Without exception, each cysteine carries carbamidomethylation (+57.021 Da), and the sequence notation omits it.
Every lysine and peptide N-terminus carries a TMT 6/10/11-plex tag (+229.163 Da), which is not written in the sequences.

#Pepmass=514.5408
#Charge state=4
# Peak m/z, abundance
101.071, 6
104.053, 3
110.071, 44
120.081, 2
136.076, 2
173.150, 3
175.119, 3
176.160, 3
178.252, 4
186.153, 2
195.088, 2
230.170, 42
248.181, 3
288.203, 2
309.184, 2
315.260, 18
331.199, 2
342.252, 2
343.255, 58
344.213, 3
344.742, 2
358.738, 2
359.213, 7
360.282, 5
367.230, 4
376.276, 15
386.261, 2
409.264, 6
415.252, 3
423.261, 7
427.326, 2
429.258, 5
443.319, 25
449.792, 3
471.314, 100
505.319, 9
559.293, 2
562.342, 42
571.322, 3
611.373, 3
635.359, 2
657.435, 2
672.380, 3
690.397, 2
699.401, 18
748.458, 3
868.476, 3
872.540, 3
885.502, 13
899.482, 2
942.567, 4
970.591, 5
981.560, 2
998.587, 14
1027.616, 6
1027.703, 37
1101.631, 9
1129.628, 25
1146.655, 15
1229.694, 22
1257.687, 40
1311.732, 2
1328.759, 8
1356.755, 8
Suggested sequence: ELRQELMQVHGEK
P(correct): 99%
Formula: C83[13C]8H153N23[15N]2O26S; Precursor error: -0.4 ppm; Bond coverage: 9 of 12; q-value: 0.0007; Protein: Golgin subfamily A member 3 (GOLGA3, Q08378); Species: Homo sapiens; Order taken from the database: L2-E5
Matched peaks: 376.276 is y1+ | 505.319 is y2+ | 562.342 is y3+ | 699.401 is y4+ | 359.213 is b1+ | 885.502 is b5+ | 998.587 is b6+ | 1129.628 is b7+ | 1257.687 is b8+ | 1356.755 is b9+ | 611.373 is b3-NH3+ | 868.476 is b5-NH3+ | 981.560 is b6-NH3+ | 970.591 is a6+ | 1101.631 is a7+ | 1229.694 is a8+ | 1328.759 is a9+ | 101.071 is immonium Q | 104.053 is immonium M | 110.071 is immonium H | 230.170 is cleaved tag

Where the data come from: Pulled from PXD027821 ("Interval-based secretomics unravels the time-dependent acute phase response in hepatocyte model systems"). Organism: Homo sapiens. Sample conditions: material: secretome (cell culture supernatant). Digest: trypsin. Instrument of acquisition: Q Exactive.